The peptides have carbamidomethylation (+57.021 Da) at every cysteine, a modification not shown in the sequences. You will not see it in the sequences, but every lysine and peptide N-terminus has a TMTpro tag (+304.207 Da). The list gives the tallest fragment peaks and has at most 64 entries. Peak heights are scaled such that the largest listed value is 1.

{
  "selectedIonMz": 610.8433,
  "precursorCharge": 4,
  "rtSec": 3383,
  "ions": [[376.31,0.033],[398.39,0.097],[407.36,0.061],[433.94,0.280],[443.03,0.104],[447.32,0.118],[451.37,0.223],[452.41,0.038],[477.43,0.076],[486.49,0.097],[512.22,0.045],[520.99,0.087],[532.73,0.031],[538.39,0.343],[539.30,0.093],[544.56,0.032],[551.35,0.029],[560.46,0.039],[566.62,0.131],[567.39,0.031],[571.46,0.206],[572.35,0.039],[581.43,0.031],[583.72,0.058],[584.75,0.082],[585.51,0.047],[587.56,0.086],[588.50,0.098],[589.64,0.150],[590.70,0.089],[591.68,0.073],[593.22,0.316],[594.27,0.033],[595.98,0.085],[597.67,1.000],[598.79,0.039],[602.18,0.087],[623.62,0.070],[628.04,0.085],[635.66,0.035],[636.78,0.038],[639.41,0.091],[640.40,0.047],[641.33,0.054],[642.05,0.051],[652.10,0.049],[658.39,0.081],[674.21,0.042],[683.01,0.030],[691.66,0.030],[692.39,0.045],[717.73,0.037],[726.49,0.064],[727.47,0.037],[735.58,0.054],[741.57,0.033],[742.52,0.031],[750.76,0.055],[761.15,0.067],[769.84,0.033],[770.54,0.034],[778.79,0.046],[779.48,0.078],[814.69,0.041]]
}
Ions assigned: 451.37 y1 | 538.39 y2 | 639.41 y3 | 376.31 b1 | 447.32 b2 | 520.99 b9-H2O++ | 571.46 b10-H2O++ | 628.04 b11-H2O++ | 452.41 y1 13C | 539.30 y2 13C | 640.40 y3 13C
Leading candidate: AAPAPTASSTININTSTSK [firm, 99%]
Mods: only the fixed ones
Chemical formula: C92[13C]14H180N24[15N]4O36
Theoretical neutral mass: 2439.3466 Da
Error: -1.0 ppm
From protein: CDK2-associated and cullin domain-containing protein 1 (CACUL1, Q86Y37)
Precursor neutral mass: 2439.344 Da

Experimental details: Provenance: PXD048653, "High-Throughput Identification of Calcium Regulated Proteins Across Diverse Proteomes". organism=Homo sapiens. Recorded for this sample: strain: HEK293T; material: cell lysate, soluble fraction after heating; treatment: thermal gradient 42-62 °C (PISA); fraction: 3. enzyme=trypsin. Fragmentation by CID; spectra measured on Orbitrap Eclipse. The fragment scans are low resolution (about ±0.5 m/z).